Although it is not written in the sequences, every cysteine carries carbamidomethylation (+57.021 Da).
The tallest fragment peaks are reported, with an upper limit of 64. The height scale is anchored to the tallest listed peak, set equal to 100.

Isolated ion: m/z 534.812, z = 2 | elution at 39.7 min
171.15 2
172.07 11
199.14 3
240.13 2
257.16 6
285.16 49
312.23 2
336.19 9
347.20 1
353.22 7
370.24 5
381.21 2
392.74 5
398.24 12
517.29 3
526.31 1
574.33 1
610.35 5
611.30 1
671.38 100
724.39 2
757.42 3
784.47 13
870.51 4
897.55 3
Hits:
1. GNLLPNLTAR 99%
Formula: C46H81N15O14; Bonds covered: 5 of 9; Precursor neutral mass: 1067.609 Da
Explained peaks: 671.38 [y6], 285.16 [b3], 784.47 [y7], 398.24 [b4], 172.07 [b2], 336.19 [y6 2+], 257.16 [a3], 370.24 [a4], 392.74 [y7 2+], 897.55 [y8], 381.21 [b4-NH3], 574.33 [y5], 347.20 [y3]

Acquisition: Fragmentation = HCD. The sample consists of synthetic peptides.